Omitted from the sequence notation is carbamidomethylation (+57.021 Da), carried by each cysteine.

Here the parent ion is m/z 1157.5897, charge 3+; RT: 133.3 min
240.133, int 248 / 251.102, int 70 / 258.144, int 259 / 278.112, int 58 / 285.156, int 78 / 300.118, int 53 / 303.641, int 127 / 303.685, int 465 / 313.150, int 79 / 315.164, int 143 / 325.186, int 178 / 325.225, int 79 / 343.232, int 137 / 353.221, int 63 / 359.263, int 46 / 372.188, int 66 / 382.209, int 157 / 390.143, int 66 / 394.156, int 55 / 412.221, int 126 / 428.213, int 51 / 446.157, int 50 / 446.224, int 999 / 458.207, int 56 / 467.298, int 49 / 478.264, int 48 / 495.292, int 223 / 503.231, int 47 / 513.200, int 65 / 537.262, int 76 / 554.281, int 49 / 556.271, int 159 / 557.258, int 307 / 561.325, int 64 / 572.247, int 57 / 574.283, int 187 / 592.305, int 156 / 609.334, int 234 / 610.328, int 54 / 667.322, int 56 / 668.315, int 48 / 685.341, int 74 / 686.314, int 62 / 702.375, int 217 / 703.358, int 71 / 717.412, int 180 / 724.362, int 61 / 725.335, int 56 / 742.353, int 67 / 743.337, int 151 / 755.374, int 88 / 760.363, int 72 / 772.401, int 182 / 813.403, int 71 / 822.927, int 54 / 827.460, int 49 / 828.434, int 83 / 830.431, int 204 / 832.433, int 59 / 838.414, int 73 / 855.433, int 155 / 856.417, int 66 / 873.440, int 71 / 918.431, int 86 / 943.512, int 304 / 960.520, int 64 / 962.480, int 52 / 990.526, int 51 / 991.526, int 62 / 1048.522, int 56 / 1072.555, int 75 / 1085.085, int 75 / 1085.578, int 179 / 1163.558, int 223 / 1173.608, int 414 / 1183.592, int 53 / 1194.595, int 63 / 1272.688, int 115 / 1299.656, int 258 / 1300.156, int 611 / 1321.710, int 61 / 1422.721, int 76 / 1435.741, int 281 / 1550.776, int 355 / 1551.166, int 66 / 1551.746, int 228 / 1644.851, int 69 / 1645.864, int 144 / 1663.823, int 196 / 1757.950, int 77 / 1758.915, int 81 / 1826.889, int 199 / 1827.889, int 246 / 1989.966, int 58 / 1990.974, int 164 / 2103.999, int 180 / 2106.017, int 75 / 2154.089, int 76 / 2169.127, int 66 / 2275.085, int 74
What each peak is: y4+ = 446.224; y5+ +Q = 574.283; y6+ +K = 702.375; y7+ +Q = 830.431; y8+ +L = 943.512; y9+ +E = 1072.555; y10+ +T = 1173.608; y11+ +V = 1272.688; y12+ +Y = 1435.741; y13+ +D = 1550.776; y14+ +L = 1663.823; y14++ = 832.433; y15+ +Y = 1826.889; y16+ +Y = 1989.966; y17+ +N = 2103.999; y22++ = 1299.656; b3+ +LGS = 258.144; b7+ = 703.358; b8+ +G = 760.363; b9+ +L = 873.440; b16+ = 1644.851; y4-H2O+ = 428.213; y5-H2O+ = 556.271; y5-NH3+ = 557.258; y7-NH3+ = 813.403; y14-H2O+ = 1645.864; b3-H2O+ = 240.133; b4-H2O+ = 353.221; b7-H2O+ = 685.341; b7-NH3+ = 686.314; b8-H2O+ = 742.353; b8-NH3+ = 743.337; b9-H2O+ = 855.433; b9-NH3+ = 856.417; int. NY = 278.112; int. NLG = 285.156; int. PDS = 300.118; int. SIN = 315.164; int. LPN = 325.186; int. GSIN = 372.188; int. GLPN = 382.209; int. NSMG = 390.143; int. PNLGI = 495.292; int. PNLGIN = 609.334; y22++ M+1 = 1300.156; y15+ M+1 = 1827.889
Possible identities: {"LGSINSMGLPNLGINYYLDYVTELQKQPDSK": 0.99}
Share of listed intensity explained: 63%; Backbone bonds with an ion: 18 of 30; From protein: Dihydroorotate dehydrogenase (pyrD, Q8DVA1); Location: 65-95; Residues whose order the peaks leave open: L1-S3, I4-M7, P10-I14, P28-K31
Likely interfering peptide: TEYSFDSGSTNLPSQVLSAALNLDKDGVSDVIK/3 at m/z 1157.58, with y3+ = 359.263; y5+ = 561.325; y7+ = 717.412; y17+ = 1757.950

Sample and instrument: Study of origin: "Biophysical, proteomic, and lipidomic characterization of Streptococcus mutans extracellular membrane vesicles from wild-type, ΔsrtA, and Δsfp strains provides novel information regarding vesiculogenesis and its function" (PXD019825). Sample organism: Streptococcus mutans serotype C. Sample details: material: cytoplasmic membrane; medium: Terleckyj defined medium; genotype: wild type. Proteolytic enzyme: trypsin. What were the spectra measured on? Q Exactive HF.